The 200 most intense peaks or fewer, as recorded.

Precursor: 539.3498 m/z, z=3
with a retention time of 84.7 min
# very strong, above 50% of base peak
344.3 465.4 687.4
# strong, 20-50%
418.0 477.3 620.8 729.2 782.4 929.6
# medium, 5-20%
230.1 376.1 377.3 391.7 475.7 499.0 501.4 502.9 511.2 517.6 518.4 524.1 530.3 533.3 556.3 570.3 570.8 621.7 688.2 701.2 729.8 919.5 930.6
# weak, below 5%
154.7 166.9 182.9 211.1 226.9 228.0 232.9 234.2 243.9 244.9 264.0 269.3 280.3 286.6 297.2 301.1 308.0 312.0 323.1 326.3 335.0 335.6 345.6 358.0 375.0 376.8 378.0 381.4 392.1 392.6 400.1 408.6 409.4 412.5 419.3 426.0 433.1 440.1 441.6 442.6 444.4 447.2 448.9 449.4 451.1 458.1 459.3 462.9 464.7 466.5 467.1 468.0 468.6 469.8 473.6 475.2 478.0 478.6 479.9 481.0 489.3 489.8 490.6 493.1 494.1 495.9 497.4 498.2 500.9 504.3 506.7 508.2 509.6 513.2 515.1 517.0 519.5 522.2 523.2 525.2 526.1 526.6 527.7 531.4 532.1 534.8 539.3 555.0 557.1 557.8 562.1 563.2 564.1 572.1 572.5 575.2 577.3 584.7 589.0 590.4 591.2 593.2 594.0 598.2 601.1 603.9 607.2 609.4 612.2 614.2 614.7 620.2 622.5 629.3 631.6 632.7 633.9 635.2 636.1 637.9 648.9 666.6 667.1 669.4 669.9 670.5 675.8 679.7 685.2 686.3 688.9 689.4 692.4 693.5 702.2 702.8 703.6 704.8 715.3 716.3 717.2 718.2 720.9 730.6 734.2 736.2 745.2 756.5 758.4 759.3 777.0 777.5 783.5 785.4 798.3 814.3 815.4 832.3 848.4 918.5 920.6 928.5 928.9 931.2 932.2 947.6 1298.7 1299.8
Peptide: (+229.16)-IIVGGIM(+15.99)PITK(+229.16)
Match probability: 99%
Formula: C69[13C]8H136N14[15N]2O18S
Theoretical neutral mass: 1615.0148 Da
Matched intensity: 45%
Organism: Escherichia coli
Stretches of unproven order: I1-G5, P8-I9
Assignments:
344.3  y4^2
376.1  y1
418.0  y5^2
465.4  b7^2
477.3  y2
533.3  parent-H2O^3
570.3  b9^2
620.8  b10^2
687.4  y4
688.2  y4 M+1
782.4  b6
783.5  b6 M+1
929.6  b7
930.6  b7 M+1
947.6  y6

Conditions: The sample derives from Escherichia coli. Sample details: strain: DH5-alpha; material: cell lysate digest; medium: LB broth. The peptides result from digestion with trypsin. MS instrument: Orbitrap Fusion | fragmentation: CID. MS2 resolution: low (0.5 m/z tolerance).